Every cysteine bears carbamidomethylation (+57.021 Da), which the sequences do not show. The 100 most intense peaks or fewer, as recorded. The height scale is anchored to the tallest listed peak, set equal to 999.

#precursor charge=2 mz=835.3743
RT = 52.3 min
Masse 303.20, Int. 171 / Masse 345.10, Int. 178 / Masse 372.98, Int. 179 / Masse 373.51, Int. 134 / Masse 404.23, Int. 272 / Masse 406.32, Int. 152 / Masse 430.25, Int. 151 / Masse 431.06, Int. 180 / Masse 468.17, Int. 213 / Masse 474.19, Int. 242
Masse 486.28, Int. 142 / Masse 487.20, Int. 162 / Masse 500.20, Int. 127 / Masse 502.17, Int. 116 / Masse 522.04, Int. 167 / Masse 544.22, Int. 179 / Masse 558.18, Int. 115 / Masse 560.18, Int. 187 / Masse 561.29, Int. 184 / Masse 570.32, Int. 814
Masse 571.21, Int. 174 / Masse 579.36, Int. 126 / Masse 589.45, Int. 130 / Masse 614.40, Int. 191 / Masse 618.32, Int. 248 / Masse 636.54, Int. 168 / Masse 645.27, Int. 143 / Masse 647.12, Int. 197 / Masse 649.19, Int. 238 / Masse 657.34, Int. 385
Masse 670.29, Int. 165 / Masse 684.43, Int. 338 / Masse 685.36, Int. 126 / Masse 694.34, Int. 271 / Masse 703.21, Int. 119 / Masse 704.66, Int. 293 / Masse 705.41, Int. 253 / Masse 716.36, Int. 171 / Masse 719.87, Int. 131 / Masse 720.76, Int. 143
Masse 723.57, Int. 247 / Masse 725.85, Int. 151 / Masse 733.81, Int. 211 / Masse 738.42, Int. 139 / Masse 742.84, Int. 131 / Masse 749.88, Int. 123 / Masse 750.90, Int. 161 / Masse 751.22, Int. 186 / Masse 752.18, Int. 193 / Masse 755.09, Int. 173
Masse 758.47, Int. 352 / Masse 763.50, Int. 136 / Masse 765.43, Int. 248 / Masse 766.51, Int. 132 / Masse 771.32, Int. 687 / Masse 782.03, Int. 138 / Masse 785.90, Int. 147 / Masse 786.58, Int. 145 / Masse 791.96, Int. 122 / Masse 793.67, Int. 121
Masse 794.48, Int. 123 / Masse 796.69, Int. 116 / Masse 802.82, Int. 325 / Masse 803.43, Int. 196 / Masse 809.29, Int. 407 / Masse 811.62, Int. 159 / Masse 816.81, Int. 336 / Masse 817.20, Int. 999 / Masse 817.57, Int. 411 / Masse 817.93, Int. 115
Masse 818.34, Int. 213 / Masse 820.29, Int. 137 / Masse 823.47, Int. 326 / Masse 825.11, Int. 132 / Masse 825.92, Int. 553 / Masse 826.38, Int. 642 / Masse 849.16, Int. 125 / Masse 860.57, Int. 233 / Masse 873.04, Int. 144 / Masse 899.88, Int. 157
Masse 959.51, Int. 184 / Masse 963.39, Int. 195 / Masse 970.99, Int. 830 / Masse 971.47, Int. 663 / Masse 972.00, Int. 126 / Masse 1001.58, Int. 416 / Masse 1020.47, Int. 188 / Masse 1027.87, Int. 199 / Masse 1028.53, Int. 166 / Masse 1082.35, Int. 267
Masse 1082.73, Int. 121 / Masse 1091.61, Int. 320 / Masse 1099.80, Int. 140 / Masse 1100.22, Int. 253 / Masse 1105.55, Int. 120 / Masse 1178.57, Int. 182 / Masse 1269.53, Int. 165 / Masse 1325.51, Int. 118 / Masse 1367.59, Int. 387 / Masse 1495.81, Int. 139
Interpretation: DQTFSADM[Oxidation]TSPAVQR - 99%
PTMs: oxidation on M8 | Chemical formula: C68H108N20O27S | Calculated mass: 1668.7413 Da | Precursor error: -4.4 ppm | Intensity explained: 21% | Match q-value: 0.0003 | Source protein: Aminopeptidase N (AB1Y20_007280, A0AB34IX24) | Observed mass: 1668.734 Da
Annotated peaks:
303.20,y2
345.10,b3
474.19,b4-H2O
570.32,y5
571.21,y5 isotope
579.36,b5
657.34,y6
758.47,y7
765.43,b7
766.51,b7 isotope
826.38,precursor-H2O++
1020.47,y9
1082.35,b10-H2O
1091.61,y10
1178.57,y11
1325.51,y12
1367.59,b13

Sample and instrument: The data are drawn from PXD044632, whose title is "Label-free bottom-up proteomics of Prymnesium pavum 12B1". Organism: Prymnesium parvum. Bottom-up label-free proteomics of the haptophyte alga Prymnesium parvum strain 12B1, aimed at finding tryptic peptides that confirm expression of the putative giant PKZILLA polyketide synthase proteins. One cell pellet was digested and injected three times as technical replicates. Recorded for this sample: strain: 12B1; material: lyophilized cell pellet; extract: tryptic peptides (urea/SDS lysate). The proteins were cleaved with trypsin. For these measurements the instrument was Orbitrap Fusion and fragmentation was done by CID. Fragment m/z values are accurate only to about 0.5.